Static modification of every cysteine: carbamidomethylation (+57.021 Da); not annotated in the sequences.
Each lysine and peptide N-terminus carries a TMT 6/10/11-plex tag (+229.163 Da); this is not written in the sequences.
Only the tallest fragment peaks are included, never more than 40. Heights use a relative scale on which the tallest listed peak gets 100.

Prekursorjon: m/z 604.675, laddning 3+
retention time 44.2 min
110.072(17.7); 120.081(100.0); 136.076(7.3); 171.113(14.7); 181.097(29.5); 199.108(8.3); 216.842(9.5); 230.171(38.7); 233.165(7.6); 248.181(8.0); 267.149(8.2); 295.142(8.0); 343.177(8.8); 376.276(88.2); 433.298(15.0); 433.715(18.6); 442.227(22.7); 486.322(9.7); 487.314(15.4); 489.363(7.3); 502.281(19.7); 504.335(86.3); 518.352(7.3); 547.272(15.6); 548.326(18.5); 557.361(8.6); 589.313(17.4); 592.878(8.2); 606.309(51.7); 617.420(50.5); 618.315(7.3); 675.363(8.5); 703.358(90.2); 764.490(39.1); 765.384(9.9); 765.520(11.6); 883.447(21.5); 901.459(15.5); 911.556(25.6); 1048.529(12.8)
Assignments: y1 at 376.276 | y2 at 504.335 | y3 at 617.420 | y4 at 764.490 | y5 at 911.556 | b3 at 502.281 | b4 at 589.313 | b5 at 703.358 | b7 at 901.459 | b8 at 1048.529 | y2-18 at 486.322 | y2-17 at 487.314 | b7-18 at 883.447 | a5 at 675.363 | internal-PT-28 at 171.113 | internal-PT-18 at 181.097 | internal-PT at 199.108 | F immonium at 120.081 | tag ion at 230.171
Proposed peptide: SGQSNPTFFLQK, very strong, 99%
Modifications: only the fixed ones
Cleavages seen: 8 of 11
Protein: Acyl-CoA dehydrogenase family member 11 (Acad11, B3DMA2)
Residues: 49-60

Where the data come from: The origin of the sample is Rattus norvegicus. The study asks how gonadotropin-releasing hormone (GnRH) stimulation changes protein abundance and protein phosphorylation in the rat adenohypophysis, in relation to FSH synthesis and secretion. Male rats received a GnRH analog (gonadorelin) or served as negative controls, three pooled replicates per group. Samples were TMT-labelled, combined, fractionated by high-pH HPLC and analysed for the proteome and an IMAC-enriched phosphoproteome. The sample: material: adenohypophysis; multiplexed conditions: negative control and GnRH (gonadorelin) treated. Protein digestion was performed with trypsin. Precursors were fragmented using HCD; instrument: Q Exactive HF.